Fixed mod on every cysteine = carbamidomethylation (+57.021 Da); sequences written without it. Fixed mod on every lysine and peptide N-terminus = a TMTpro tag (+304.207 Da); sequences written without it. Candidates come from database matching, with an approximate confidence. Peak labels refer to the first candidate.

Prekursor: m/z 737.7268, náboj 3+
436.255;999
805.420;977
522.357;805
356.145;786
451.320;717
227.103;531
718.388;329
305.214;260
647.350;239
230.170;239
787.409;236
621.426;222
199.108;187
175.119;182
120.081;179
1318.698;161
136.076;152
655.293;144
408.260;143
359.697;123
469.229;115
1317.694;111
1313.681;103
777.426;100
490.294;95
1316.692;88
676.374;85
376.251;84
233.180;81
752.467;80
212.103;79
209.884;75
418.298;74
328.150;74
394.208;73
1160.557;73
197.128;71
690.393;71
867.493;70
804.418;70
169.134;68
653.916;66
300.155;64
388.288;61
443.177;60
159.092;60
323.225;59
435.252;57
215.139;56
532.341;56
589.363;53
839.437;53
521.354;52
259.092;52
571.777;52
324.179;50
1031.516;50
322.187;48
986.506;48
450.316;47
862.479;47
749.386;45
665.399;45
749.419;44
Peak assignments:
internal PE-CO 199.108
internal PN 212.103
internal PE 227.103
internal EE 259.092
internal LAD 300.155
tag ion 305.214
internal PEE 356.145
a1 408.260
b1 436.255
internal SPEE 443.177
y1 451.320
internal PEEL 469.229
y2 522.357
y3 621.426
b3 647.350
internal PEELAD 655.293
a4 690.393
b4 718.388
y4 752.467
a5 777.426
b5-H2O 787.409
b5 805.420
y5 867.493
b7 1031.516
b8 1160.557
Putative peptide: MPNASPEELADMVAK
Assignment confidence: 99%
Mods: only the fixed ones
Formula: C83[13C]14H161N19[15N]4O30S2
Theoretical neutral mass: 2210.1572 Da
Precursor mass error: +0.6 ppm
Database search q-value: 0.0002
Species: Rattus norvegicus
Neutral mass: 2210.159 Da

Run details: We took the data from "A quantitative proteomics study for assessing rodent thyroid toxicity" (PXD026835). The sample analysed here came from Rattus norvegicus. Sample details: strain: Wistar (RjHan:WI), male; material: liver; fraction: 1. The protease here was trypsin. Fragmentation was carried out by HCD, with Q Exactive HF as the instrument.